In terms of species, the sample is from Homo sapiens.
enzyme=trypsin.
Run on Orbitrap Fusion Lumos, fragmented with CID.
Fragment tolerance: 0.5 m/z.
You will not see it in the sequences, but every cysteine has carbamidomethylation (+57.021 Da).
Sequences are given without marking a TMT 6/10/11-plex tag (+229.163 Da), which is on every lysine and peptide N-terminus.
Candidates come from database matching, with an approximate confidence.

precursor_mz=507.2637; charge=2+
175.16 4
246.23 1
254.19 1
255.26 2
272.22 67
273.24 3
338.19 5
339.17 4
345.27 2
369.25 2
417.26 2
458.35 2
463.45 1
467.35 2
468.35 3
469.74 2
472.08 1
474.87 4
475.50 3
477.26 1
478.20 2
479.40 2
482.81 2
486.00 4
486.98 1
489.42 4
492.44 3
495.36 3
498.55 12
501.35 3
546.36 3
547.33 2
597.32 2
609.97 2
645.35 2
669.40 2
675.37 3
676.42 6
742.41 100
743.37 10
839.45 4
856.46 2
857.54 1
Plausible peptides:
- DNGEPPR | probable, 90%
Modifications: only the fixed ones | Elemental formula: C39[13C]4H69N12[15N]O15 | Monoisotopic mass: 1012.5141 Da | Error: -1.2 ppm | Share of listed intensity explained: 71% | Cleavages seen: 4 of 6 | Precursor neutral mass: 1012.513 Da | Residues the ladder does not order: N2-E4
Ion assignments: y1 175.16, y2-NH3 255.26, y2 272.22, b1 345.27, y3 369.25, precursor-H2O++ 498.55, b4 645.35, b5 742.41, b5 isotope 743.37, b6 839.45